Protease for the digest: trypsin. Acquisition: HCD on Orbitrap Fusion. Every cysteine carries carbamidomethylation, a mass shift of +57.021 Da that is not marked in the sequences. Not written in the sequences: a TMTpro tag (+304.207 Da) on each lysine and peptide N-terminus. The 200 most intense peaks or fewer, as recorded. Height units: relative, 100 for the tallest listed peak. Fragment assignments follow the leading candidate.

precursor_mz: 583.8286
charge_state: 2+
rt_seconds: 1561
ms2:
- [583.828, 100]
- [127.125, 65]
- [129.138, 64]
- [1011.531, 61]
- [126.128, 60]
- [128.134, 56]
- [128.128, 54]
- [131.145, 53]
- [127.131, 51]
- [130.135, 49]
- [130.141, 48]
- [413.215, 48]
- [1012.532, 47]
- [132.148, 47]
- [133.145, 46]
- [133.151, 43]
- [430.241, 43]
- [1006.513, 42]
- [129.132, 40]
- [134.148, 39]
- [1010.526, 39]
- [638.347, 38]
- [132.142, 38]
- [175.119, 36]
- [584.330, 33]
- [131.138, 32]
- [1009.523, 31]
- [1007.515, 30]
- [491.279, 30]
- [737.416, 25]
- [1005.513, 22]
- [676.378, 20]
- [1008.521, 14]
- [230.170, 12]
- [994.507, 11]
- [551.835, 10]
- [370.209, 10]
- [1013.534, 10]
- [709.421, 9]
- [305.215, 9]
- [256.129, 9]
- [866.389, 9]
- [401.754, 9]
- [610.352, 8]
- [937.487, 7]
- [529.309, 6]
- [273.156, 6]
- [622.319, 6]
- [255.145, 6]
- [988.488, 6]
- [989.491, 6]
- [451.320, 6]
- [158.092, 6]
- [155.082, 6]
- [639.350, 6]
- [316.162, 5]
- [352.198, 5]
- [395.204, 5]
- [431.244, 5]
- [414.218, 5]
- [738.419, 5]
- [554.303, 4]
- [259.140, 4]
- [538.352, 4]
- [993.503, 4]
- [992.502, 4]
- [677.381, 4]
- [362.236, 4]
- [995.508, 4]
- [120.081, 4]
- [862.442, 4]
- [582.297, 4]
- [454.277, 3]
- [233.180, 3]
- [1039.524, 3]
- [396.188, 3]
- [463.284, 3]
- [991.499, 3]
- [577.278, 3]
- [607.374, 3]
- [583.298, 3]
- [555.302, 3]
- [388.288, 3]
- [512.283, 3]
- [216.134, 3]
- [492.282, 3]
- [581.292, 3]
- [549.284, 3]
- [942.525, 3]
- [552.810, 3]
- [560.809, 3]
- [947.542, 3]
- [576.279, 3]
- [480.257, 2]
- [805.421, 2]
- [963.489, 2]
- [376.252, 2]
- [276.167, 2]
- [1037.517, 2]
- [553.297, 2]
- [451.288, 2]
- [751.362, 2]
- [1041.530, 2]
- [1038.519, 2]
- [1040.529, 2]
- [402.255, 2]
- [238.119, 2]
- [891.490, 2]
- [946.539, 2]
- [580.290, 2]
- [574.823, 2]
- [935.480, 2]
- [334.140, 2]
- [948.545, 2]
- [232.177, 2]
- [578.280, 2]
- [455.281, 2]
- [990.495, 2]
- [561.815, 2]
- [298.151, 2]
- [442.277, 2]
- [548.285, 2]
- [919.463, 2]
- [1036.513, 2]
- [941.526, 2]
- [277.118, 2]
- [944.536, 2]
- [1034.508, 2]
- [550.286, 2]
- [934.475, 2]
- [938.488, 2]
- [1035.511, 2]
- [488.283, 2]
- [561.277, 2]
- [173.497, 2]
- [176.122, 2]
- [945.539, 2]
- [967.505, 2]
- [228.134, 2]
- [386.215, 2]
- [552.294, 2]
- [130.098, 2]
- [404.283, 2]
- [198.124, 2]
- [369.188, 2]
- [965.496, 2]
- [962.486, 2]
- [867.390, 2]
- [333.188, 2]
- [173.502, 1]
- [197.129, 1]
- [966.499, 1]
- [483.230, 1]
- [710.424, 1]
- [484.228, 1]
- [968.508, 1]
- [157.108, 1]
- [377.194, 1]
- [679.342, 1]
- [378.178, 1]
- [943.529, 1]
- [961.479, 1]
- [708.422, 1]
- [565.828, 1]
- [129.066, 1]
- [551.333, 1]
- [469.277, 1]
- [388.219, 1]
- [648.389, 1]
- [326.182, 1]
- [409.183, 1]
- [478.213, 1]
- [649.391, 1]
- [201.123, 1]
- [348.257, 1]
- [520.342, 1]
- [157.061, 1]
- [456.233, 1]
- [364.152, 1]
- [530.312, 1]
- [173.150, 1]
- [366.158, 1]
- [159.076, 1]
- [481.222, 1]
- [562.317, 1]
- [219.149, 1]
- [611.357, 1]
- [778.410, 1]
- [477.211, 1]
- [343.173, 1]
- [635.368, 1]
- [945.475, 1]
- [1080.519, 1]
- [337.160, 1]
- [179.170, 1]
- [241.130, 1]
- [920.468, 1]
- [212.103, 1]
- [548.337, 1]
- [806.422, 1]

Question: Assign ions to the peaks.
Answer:
mz,ion
175.119,y1 +R
276.167,y2 +T
333.188,y3 +G
430.241,y4 +P
529.309,y5 +V
676.378,y6 +F
805.421,y7 +E
362.236,b1 +G
491.279,b2 +E
638.347,b3 +F
737.416,b4 +V
891.490,b6 +PG
157.108,y1-H2O
158.092,y1-NH3
259.140,y2-NH3
316.162,y3-NH3
413.215,y4-NH3
512.283,y5-NH3
463.284,a2
610.352,a3
709.421,a4
574.823,precursor-H2O^2
583.828,precursor^2
238.119,int PGT-H2O
256.129,int PGT
120.081,Imm-F
305.215,intact tag
126.128,reporter ion
127.125,reporter ion
127.131,reporter ion
128.128,reporter ion
128.134,reporter ion
129.132,reporter ion
129.138,reporter ion
130.135,reporter ion
130.141,reporter ion
131.138,reporter ion
131.145,reporter ion
132.142,reporter ion
132.148,reporter ion
133.145,reporter ion
133.151,reporter ion
134.148,reporter ion
176.122,y1+i
414.218,y4-NH3+i
431.244,y4+i
492.282,b2+i
530.312,y5+i
584.330,precursor^2+i
611.357,a3+i
639.350,b3+i
677.381,y6+i
710.424,a4+i
738.419,b4+i
806.422,y7+i

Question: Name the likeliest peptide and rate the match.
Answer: GEFVPGTR, probability 99%